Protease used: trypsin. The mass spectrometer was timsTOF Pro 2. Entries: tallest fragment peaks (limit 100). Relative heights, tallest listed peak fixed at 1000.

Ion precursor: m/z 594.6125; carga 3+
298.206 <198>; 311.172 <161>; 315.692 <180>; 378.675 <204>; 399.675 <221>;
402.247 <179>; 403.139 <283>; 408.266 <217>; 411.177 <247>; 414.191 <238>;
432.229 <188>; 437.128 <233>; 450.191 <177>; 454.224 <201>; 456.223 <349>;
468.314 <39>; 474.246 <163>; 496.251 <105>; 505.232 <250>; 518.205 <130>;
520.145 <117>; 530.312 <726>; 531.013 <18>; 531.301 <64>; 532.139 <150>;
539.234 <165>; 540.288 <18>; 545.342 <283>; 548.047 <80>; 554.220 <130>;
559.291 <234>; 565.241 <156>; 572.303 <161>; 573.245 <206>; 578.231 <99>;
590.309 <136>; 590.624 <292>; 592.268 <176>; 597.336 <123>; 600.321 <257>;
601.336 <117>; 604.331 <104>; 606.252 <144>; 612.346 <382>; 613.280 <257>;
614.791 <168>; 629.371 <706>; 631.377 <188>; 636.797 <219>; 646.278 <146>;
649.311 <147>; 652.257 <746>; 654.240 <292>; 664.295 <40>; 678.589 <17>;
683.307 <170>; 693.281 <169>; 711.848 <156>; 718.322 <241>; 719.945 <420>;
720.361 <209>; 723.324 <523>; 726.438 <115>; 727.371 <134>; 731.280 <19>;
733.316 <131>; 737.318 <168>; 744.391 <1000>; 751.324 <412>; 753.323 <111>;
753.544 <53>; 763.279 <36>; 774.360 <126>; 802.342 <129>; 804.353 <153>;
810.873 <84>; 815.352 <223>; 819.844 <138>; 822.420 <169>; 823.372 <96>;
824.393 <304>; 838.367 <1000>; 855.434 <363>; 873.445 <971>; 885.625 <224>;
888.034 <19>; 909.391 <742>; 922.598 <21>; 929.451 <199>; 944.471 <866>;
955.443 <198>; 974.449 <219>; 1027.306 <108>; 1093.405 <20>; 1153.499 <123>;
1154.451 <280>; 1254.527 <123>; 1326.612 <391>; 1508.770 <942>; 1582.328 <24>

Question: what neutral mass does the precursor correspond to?
Neutral mass = 3 × (m/z − 1.00728) = 1780.816 Da.

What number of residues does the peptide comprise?
Length: 16 residues.

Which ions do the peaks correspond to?
y3	402.247
b8-NH3++	411.177
int SM[Oxidation]SD	437.128
b4	450.191
y4	530.312
y5-NH3	612.346
y11-NH3++	614.791
y5	629.371
b6	652.257
y6-NH3	727.371
b7-H2O	733.316
y6	744.391
b7	751.324
b8-CH4SO	774.360
b15++	804.353
b8	838.367
y7-H2O	855.434
y7	873.445
b9	909.391
y8	944.471

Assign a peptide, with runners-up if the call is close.
SKSM[Oxidation]SDVSAEDVQNLR [very strong]

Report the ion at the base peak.
The peak at m/z 838.367 is the ion b8, which here means the first 8 residues (SKSMSDVS), charge 1+.